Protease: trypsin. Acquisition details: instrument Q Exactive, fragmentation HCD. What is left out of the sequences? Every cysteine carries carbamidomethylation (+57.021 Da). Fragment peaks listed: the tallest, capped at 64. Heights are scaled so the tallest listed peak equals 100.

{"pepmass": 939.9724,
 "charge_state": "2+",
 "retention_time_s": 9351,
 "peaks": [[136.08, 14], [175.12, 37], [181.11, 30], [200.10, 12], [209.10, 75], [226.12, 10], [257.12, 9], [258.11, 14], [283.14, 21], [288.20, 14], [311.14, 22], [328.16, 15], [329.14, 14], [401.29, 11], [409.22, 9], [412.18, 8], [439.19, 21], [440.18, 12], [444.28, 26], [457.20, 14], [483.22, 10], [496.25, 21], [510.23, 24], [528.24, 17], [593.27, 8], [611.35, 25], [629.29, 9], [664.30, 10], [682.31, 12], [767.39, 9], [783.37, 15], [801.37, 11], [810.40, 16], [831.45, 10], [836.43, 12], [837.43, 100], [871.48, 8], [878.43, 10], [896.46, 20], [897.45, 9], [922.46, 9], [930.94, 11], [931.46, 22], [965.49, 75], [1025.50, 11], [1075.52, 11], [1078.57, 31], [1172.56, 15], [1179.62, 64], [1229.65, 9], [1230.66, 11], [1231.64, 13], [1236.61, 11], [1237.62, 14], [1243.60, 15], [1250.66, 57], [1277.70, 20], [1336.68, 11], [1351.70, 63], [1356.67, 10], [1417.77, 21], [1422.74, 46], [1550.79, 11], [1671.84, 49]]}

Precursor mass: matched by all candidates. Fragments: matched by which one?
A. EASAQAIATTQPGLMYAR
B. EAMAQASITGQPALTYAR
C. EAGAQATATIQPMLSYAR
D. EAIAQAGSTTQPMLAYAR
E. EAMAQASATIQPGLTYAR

EAGAQATATIQPMLSYAR, listed as C.

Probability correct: 99%
Peaks accounted for: {"175.12": "y1", "409.22": "y3", "496.25": "y4", "837.43": "y7", "965.49": "y8", "1078.57": "y9", "1179.62": "y10", "1250.66": "y11", "1351.70": "y12", "1422.74": "y13", "1550.79": "y14", "258.11": "b3", "329.14": "b4", "457.20": "b5", "528.24": "b6", "629.29": "b7", "801.37": "b9", "767.39": "y14-17^2", "311.14": "b4-18", "439.19": "b5-18", "440.18": "b5-17", "510.23": "b6-18", "682.31": "b8-18", "783.37": "b9-18", "1025.50": "b11-17", "931.46": "prec-17^2", "200.10": "internal AQ", "226.12": "internal QP", "257.12": "internal GAQ", "328.16": "internal AGAQ", "136.08": "imm(Y)"}
Further peaks fit a co-eluting peptide: HAPAFLAFTNPTTNSYK, charge 2, m/z 940.47; its peaks: b2 209.10, y7 810.40, y10 1172.56, y11 1243.60, y15 1671.84